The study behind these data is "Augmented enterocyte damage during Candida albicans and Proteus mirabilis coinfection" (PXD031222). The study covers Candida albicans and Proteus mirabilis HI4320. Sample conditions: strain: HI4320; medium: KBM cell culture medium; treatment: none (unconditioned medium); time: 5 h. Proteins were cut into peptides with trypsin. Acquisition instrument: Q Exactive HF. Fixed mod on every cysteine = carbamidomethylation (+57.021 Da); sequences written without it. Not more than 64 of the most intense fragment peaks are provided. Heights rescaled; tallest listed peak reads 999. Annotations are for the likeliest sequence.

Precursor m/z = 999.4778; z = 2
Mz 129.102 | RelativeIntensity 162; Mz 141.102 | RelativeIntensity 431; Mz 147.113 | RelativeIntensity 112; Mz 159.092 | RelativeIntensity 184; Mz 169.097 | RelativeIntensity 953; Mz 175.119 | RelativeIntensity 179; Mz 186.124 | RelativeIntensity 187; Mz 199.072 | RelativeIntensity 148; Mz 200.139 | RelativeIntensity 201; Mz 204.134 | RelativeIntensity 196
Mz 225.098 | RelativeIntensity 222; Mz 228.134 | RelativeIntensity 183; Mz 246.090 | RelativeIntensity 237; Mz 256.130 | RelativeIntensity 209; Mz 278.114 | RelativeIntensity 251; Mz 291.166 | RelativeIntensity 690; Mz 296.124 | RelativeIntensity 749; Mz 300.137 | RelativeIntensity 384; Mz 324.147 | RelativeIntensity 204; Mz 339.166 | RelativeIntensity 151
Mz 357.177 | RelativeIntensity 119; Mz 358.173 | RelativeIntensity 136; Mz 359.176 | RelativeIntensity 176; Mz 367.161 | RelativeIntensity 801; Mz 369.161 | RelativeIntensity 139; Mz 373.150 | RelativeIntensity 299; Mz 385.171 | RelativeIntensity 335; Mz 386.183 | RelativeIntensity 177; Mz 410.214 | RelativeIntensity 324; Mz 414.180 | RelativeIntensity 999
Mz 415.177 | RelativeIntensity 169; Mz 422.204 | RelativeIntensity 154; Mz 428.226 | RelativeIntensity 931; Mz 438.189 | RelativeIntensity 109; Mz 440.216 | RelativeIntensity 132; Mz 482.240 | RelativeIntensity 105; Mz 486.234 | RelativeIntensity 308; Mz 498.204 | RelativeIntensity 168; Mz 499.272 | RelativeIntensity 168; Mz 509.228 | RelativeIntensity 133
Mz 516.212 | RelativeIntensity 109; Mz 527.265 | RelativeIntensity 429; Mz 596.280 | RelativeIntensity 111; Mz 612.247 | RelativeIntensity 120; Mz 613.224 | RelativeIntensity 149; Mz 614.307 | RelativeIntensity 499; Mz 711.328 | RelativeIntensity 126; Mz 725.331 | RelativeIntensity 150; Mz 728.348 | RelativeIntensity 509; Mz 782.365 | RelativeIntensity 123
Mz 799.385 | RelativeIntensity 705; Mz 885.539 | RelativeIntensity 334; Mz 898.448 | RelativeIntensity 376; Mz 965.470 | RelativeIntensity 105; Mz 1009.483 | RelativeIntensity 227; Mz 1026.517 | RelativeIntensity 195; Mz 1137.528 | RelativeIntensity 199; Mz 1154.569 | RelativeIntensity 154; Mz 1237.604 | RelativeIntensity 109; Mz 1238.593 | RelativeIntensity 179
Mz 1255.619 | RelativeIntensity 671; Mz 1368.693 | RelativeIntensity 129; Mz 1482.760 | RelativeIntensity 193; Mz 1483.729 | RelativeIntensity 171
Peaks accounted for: y1-H2O (129.10), internal-PA-CO (141.10), y1 (147.11), Imm-W (159.09), internal-PA (169.10), y2-H2O (186.12), b2-H2O (199.07), internal-NI-CO (200.14), y2 (204.13), internal-HS (225.10), internal-NI (228.13), internal-MN (246.09), internal-SPA (256.13), y3 (291.17), b3-H2O (296.12), internal-PAM (300.14), internal-WH (324.15), a4 (357.18), internal-TQQ (358.17), internal-MNI (359.18), b4-H2O (367.16), b4 (385.17), y4-H2O (410.21), internal-PAMN (414.18), y4 (428.23), internal-NWH (438.19), b5-H2O (498.20), internal-ANWH (509.23), b5 (516.21), internal-PAMNI (527.27), b6-H2O (612.25), b6-NH3 (613.22), y5 (614.31), b7-H2O (725.33), y6 (728.35), y7 (799.39), y8 (898.45), y9-NH3 (1009.48), y9 (1026.52), y10 (1154.57), y11-H2O (1237.60), y11-NH3 (1238.59), y11 (1255.62), y12 (1368.69)
Hits: {"ESPAMNITQQVANWHSGK": "firm"}
Monoisotopic mass: 1996.9425 Da
Precursor error: -0.7 ppm
Intensity explained: 80%
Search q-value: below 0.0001
From protein: UDP-N-acetyl-D-mannosamine dehydrogenase (rffD, B4F1W0)
Residues: 339-356
Organism: Proteus mirabilis
Stretches of unproven order: E1-A4